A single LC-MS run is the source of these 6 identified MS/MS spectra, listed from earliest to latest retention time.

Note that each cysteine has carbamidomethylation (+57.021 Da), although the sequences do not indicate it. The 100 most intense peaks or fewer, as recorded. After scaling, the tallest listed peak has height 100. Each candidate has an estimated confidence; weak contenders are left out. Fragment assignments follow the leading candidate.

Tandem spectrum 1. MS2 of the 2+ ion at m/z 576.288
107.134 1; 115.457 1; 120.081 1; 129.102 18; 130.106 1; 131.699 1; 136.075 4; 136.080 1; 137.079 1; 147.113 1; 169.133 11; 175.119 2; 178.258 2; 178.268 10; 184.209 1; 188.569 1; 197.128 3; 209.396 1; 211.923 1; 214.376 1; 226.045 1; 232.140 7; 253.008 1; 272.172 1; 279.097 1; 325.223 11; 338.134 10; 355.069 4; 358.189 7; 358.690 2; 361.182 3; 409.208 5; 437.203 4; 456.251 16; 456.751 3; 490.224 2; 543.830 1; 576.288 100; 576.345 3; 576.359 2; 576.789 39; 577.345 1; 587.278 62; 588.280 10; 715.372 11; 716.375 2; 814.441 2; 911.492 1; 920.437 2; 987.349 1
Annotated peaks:
175.119	y1 +R
232.140	y2 +G
361.182	y3 +E
490.224	y4 +E
587.278	y5 +P
715.372	y6 +K
358.189	y6 2+
814.441	y7 +V
911.492	y8 +P
456.251	y8 2+
338.134	b3 +(-17.03)-QEP
437.203	b4 +V
920.437	b8
409.208	a4
576.288	p 2+
169.133	internal PV-CO
197.128	internal PV
325.223	internal PVK
358.690	y6 2+ 13C
456.751	y8 2+ 13C
576.789	p 2+ 13C
588.280	y5 13C
716.375	y6 13C
Assignment: (-17.03)-QEPVKPEEGR - 0.99
Chemical formula: C49H78N14O18 | Calculated monoisotopic mass: 1150.5619 Da | Observed mass: 1150.561 Da

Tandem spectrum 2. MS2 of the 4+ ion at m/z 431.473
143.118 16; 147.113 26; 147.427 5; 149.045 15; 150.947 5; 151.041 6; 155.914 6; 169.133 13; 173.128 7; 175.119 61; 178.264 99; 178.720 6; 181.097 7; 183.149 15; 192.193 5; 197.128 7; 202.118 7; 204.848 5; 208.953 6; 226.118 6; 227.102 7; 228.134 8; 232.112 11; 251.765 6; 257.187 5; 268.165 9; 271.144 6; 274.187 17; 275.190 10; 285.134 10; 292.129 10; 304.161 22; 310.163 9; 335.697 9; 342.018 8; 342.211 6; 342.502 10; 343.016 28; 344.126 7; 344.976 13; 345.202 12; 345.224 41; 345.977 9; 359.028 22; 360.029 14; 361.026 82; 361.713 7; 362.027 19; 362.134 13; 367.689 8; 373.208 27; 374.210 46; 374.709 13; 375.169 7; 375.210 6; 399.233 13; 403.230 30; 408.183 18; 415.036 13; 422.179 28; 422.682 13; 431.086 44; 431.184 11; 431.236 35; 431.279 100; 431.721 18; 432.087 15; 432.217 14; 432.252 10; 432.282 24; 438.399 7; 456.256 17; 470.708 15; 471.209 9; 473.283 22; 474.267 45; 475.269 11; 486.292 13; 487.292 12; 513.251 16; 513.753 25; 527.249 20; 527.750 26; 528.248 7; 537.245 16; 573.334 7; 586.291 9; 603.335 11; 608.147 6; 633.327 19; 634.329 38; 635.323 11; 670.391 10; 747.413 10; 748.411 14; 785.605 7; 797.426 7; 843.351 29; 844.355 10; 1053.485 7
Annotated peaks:
175.119	y1 +R
304.161	y2 +E
403.230	y3 +V
202.118	y3 2+
474.267	y4 +A
573.334	y5 +V
670.391	y6 +P
335.697	y6 2+
292.129	b3 +YGA
843.351	b7
422.179	b7 2+
470.708	b8 2+ +P
1053.485	b9 +L
527.249	b9 2+
456.256	y4-H2O
268.165	internal PVA
422.682	b7 2+ 13C
471.209	b8 2+ 13C
475.269	y4 13C
844.355	b7 13C
Assignment: YGAHNYHPLPVAVER - 0.99
Chemical formula: C79H115N23O21 | Calculated monoisotopic mass: 1721.8638 Da | Observed mass: 1721.863 Da
Further peaks fit a co-eluting peptide: GGIM(+15.99)LPEK (2+), giving y1 147.113, b3 228.134, y3 373.208, b4 375.169, y4 486.292, y5 633.327

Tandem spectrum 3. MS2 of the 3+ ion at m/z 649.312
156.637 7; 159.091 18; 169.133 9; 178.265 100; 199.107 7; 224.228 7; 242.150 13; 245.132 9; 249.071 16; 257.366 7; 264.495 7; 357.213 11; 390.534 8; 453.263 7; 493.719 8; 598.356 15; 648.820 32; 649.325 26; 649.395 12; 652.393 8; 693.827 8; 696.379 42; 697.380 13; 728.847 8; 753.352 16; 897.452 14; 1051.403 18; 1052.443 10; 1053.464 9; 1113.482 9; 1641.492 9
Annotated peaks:
249.071	y2 +DD
1051.403	y9
242.150	b2 +IQ
598.356	b5 +DKL
Assignment: IQDKLPTVTAKEDEEDD - 0.90
Chemical formula: C81H132N20O35 | Calculated monoisotopic mass: 1944.9164 Da | Observed mass: 1944.914 Da

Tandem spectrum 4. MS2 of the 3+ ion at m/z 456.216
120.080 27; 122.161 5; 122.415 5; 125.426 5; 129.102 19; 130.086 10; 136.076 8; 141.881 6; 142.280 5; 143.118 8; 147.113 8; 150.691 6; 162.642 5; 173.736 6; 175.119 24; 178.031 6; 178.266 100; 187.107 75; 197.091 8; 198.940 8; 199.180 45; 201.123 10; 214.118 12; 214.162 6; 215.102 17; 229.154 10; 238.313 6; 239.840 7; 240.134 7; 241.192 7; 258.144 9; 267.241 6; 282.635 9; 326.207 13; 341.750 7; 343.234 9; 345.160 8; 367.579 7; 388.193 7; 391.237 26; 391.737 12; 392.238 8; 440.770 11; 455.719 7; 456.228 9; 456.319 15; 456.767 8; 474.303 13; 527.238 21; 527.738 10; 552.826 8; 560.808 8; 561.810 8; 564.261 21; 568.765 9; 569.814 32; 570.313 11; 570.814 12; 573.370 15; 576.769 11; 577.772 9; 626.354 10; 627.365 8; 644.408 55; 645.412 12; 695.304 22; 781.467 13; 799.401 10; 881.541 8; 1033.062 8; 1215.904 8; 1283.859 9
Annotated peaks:
175.119	y1 +R
564.261	y4 +HHD
282.635	y4 2+
695.304	y5 +M
527.238	y8 2+ +NML
576.769	y9 2+ +V
215.102	b2 +DV
197.091	b2-H2O
187.107	a2
345.160	internal VNM
527.738	y8 2+ 13C
Assignment: DVVNMLMHHDR - 0.99
Chemical formula: C56H91N19O17S2 | Calculated monoisotopic mass: 1365.6282 Da | Observed mass: 1365.626 Da

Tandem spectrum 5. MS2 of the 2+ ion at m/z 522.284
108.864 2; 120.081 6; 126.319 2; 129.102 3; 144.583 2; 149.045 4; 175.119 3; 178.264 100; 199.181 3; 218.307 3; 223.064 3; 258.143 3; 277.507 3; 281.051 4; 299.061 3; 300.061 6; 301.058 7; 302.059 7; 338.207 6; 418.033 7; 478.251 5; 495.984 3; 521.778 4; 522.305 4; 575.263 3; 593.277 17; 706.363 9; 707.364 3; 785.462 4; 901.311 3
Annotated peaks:
478.251	y4
593.277	y5 +D
706.363	y6 +L
338.207	b3 +(-17.03)-QLL
129.102	y1-H2O
258.143	y2-H2O
575.263	y5-H2O
707.364	y6 13C
Assignment: (-17.03)-QLLLDTTEK - 0.90
Chemical formula: C46H78N10O17 | Calculated monoisotopic mass: 1042.5546 Da | Observed mass: 1042.553 Da

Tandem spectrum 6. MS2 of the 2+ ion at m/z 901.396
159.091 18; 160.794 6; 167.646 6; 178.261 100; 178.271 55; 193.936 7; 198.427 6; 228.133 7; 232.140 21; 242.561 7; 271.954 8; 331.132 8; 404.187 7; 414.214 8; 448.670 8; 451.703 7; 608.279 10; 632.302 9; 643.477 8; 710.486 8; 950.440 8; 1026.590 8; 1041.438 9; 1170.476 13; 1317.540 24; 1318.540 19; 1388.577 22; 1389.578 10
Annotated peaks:
232.140	y2 +GR
404.187	y4 +GD
632.302	y6 +LD
1041.438	y9 +MYD
1317.540	y11 +FE
1388.577	y12 +A
228.133	b2 +LN
414.214	b3 +W
1170.476	b9
159.091	imm. W
1318.540	y11 13C
1389.578	y12 13C
Assignment: LNWAFEMYDLDGDGR - 0.99
Chemical formula: C80H112N20O26S | Calculated monoisotopic mass: 1800.7777 Da | Observed mass: 1800.777 Da

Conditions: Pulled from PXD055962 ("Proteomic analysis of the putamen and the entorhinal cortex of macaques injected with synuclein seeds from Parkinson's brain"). Putamen and entorhinal cortex patches lysed in RIPA; 5 µg protein short SDS-PAGE, in-gel trypsin digestion, peptide extraction; label-free LC-MS/MS on Orbitrap Fusion Lumos. Experimental condition: organism: Papio (baboon). Enzyme used for proteolysis: trypsin. Setup: Orbitrap Fusion Lumos, HCD.